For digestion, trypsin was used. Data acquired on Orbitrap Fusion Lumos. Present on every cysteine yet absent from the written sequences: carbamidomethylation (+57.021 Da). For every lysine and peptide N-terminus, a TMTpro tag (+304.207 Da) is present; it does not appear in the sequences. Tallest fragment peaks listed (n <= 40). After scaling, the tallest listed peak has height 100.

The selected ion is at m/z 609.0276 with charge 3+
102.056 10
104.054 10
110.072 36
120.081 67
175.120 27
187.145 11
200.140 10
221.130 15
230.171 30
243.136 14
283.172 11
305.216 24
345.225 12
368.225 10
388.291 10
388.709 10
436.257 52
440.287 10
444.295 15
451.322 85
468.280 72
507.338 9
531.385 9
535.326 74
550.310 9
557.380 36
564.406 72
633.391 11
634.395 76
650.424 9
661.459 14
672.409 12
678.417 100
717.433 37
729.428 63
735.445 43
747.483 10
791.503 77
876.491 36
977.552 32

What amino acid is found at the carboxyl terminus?
That is arginine (R).

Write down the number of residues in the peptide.
It has 14 residues.

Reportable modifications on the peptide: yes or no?
The answer is no.

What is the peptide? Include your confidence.
MVVTLTFGDIVAVR (prob. 99%)

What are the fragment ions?
- imm M, 104.054
- imm F, 120.081
- y1+, 175.120
- tag ion, 305.216
- y3+, 345.225
- b1+, 436.257
- y4+, 444.295
- b2+, 535.326
- y5+, 557.380
- b3+, 634.395
- y6+, 672.409
- b4-H2O+, 717.433
- y7+, 729.428
- b4+, 735.445
- y8+, 876.491
- y9+, 977.552

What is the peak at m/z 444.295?
Ion: y4+. m/z: 444.295. Corresponds to the last 4 residues (VAVR), charge 1+.

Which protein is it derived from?
Fatty acid-binding protein, brain (Fabp7, P51880), residues 114 to 127.

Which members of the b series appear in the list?
b1, b2, b3 and b4.

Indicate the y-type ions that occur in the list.
y1, y3, y4, y5, y6, y7, y8 and y9.